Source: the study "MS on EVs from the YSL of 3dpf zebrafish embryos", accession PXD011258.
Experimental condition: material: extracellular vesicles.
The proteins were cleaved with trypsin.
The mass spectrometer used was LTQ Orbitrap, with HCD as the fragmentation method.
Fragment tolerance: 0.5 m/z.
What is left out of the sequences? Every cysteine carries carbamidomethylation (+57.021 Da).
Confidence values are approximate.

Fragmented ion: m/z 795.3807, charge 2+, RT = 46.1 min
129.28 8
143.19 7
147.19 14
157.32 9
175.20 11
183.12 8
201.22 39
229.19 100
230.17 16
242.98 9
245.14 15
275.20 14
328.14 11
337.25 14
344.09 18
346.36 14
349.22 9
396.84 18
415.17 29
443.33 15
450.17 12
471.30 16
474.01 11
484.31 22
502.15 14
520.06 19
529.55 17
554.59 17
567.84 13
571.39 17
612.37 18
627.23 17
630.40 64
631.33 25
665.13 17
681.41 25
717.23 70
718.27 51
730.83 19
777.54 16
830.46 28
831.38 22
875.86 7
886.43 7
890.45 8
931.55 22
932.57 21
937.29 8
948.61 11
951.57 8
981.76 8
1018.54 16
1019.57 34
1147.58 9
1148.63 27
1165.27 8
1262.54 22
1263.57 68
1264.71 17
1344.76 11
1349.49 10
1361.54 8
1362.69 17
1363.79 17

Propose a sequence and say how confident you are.
VEVDESTLSPEEQK 0.99

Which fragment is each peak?
y1-H2O+	129.28
y1+	147.19
a2+	201.22
b2+	229.19
y2+	275.20
b3+	328.14
a4+	415.17
b4+	443.33
y5-H2O+	612.37
y5+	630.40
y12++	681.41
y6+	717.23
y7+	830.46
y8+	931.55
y9+	1018.54
y10+	1147.58
y11+	1262.54
y12+	1361.54